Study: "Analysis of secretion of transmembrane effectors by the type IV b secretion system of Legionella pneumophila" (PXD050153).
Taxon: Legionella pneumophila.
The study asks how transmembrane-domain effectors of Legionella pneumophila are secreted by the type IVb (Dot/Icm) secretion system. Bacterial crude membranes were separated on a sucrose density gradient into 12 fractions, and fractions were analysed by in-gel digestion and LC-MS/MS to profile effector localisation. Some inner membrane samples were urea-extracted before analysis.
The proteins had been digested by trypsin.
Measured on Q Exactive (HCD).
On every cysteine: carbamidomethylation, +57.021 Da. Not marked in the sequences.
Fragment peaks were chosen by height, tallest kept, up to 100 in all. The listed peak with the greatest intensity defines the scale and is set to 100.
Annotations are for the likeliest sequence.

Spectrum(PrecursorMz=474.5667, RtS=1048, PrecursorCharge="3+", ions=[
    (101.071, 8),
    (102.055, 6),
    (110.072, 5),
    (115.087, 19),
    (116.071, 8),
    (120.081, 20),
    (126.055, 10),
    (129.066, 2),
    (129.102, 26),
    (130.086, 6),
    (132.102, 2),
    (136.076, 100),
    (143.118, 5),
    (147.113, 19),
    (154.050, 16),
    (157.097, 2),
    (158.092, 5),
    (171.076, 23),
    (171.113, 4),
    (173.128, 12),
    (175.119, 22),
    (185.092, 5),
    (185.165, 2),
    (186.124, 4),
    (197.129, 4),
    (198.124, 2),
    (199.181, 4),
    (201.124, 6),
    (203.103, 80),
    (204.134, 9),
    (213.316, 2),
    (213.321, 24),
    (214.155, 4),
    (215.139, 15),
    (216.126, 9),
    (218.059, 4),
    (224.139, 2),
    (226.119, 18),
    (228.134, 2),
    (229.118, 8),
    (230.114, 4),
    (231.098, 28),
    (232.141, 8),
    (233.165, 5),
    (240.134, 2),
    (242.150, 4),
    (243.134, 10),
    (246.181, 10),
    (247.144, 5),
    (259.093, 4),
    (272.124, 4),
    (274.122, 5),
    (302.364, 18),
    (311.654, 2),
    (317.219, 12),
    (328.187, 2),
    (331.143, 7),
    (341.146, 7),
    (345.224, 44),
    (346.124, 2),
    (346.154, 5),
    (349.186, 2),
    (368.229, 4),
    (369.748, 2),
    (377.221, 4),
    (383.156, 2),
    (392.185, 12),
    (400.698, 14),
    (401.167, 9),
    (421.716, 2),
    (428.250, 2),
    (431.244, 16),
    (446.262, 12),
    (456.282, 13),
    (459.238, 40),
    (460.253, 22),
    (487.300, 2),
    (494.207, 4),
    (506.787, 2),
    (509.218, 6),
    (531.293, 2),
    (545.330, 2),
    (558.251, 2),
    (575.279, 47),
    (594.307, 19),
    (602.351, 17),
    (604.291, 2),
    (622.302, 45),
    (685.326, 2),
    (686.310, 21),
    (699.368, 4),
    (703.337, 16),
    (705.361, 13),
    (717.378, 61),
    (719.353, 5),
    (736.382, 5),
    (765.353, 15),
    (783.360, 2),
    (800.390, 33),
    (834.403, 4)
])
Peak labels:
Q immonium 101.071
Y immonium 136.076
y1-NH3 158.092
y1 175.119
b2 186.124
b5²⁺ 311.654
internal-GCI 331.143
internal-PQD 341.146
y3 345.224
b3 346.154
y7-NH3²⁺ 392.185
y7²⁺ 400.698
internal-DDGI 401.167
a4 431.244
b4 459.238
y4 460.253
internal-GCIY 494.207
y5-NH3 558.251
y5 575.279
a5 594.307
b5-H2O 604.291
b5 622.302
y6-H2O 685.326
y6-NH3 686.310
y6 703.337
b6 719.353
y7-NH3 783.360
y7 800.390
Potential peptides:
#1 KGCIYPQDDGIR	0.99
PTMs: only the fixed ones
Elemental formula: C60H96N18O20S
Cleavages seen: 9 of 11
Peptide ends: one end was not made by the enzyme
Order taken from the database: K1-G2, G10-I11